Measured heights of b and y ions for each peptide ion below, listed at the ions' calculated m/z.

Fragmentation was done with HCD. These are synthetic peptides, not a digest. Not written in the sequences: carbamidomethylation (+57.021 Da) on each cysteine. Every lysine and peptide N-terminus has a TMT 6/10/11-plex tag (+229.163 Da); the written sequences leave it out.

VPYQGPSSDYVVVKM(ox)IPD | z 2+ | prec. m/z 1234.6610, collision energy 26
1119.616:1000 = b16^2
329.239:650 = b1
1070.545:510 = y17^2
1063.074:260 = b15^2
989.556:190 = b14^2
717.413:170 = b4
848.475:130 = y5
1160.578:110 = b9
947.543:100 = y6
1308.744:90 = y9
1046.612:80 = y7
774.435:70 = b5
589.355:60 = b3
1521.779:50 = b12
1620.847:50 = b13
1168.142:40 = b17^2
1422.710:40 = b11
231.098:30 = y2
1423.770:30 = y10
1751.909:30 = y14
940.487:20 = y15^2
958.520:20 = b7

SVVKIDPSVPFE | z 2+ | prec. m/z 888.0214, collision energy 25
550.858:1000 = b6^2
692.434:930 = b9^2
392.182:540 = y3
1100.708:280 = b6
675.335:270 = y6
1383.861:160 = b9
642.900:110 = b8^2
814.495:110 = b11^2
740.961:50 = b10^2
295.129:40 = y2
985.681:30 = b5
790.362:20 = y7
317.202:10 = b1
416.271:10 = b2
491.250:10 = y4

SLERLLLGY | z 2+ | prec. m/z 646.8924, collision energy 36
358.219:1000 = b4^2
527.845:914 = b7^2
471.303:800 = b6^2
556.355:800 = b8^2
239.103:686 = y2
734.456:657 = y6
559.329:571 = b3
182.081:543 = y1
976.583:514 = y8
430.286:457 = b2
317.202:343 = b1
414.761:314 = b5^2
863.499:314 = y7
352.187:257 = y3
941.598:200 = b6
715.430:114 = b4
1054.682:114 = b7
828.514:86 = b5
1111.704:86 = b8

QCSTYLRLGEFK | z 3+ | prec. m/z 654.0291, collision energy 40
376.276:1000 = y1
709.408:830 = y4
523.344:670 = y2
706.339:660 = b4
801.929:650 = y11^2
869.402:620 = b5
822.492:560 = y5
358.229:450 = b1
569.797:300 = b7^2
120.081:290 = Imm-F
518.259:230 = b2
605.291:230 = b3
982.487:230 = b6
719.372:210 = b10^2
652.387:190 = y3
546.342:150 = y7^2
721.914:140 = y10^2
627.874:50 = y8^2

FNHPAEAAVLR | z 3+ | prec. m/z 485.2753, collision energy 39
491.282:1000 = b2
729.425:430 = y7
658.388:370 = y6
628.340:360 = b3
529.346:340 = y5
377.239:330 = b1
175.119:300 = y1
826.478:180 = y8
314.674:160 = b3^2
458.309:130 = y4
498.759:90 = b7^2
398.719:70 = b5^2
288.203:60 = y2
413.743:60 = y8^2
387.271:50 = y3
463.240:40 = b6^2
363.200:30 = b4^2
534.277:20 = b8^2

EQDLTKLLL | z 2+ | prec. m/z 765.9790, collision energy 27
700.432:1000 = b8^2
643.890:510 = b7^2
602.298:340 = b3
587.348:180 = b6^2
929.660:180 = y6
359.213:110 = b1
487.271:50 = b2
715.382:50 = b4
816.576:40 = y5
1172.745:40 = y8
715.528:30 = y4
816.430:30 = b5
1044.687:20 = y7

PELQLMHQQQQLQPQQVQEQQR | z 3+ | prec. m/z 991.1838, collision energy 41
697.408:1000 = b4
810.492:930 = b5
941.533:750 = b6
1140.576:500 = y9
456.266:410 = b2
569.350:310 = b3
603.829:310 = b8^2
667.858:230 = b9^2
175.119:220 = y1
539.799:210 = b7^2
431.236:190 = y3
731.887:160 = b10^2
787.406:160 = y6
1078.592:140 = b7
688.337:130 = y5
560.279:110 = y4
915.464:80 = y7
1268.634:70 = y10
795.917:60 = b11^2
1381.718:60 = y11
303.178:50 = y2
1043.523:50 = y8
1206.650:30 = b8
1509.777:30 = y12

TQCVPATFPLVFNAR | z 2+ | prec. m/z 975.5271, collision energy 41
619.307:1000 = b3
718.376:670 = b4
459.276:620 = b2
331.218:540 = b1
1232.679:440 = y11
175.119:430 = y1
816.473:230 = y7
987.513:150 = b7
507.267:140 = y4
246.156:120 = y2
886.465:120 = b6
1134.582:110 = b8
360.199:80 = y3
606.336:80 = y5
963.541:80 = y8
1064.589:50 = y9
1331.747:50 = y12
1491.778:40 = y13
815.428:30 = b5
1619.836:20 = y14